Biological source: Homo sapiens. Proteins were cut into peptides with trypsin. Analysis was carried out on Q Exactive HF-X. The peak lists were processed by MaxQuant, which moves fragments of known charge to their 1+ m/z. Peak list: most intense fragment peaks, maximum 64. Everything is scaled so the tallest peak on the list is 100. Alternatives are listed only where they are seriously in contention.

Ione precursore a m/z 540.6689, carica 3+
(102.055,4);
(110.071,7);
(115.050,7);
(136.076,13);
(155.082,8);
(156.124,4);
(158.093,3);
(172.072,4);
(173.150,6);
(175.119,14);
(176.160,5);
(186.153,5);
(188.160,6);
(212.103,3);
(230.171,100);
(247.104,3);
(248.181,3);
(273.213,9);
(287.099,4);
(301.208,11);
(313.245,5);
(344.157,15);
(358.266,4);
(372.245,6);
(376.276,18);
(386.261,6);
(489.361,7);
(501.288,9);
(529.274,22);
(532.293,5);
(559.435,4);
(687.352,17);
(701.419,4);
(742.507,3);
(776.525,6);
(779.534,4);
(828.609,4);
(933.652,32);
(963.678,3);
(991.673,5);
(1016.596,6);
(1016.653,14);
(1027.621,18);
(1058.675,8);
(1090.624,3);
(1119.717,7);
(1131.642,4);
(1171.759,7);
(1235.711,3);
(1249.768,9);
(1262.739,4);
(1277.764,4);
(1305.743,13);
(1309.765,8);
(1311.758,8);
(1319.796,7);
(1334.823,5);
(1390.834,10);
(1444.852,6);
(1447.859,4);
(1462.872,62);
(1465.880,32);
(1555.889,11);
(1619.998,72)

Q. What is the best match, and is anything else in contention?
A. [+229.1629]-AAEADSK[+229.1629]LK[+229.1629]
Probability: 99%

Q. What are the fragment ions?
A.
102.055  immonium E
230.171  intact tag
273.213  a1+
301.208  b1+
358.266  y1-H2O+
372.245  b2+
376.276  y1+
489.361  y2+
501.288  b3+
687.352  b5+
828.609  y3-H2O+
933.652  y4+
1119.717  y6+
1131.642  b7+
1319.796  y8+
1619.998  p+

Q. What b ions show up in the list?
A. b1, b2, b3, b5 and b7.

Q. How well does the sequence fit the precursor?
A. The calculated m/z comes out at 540.6694, for an error of -0.9 ppm.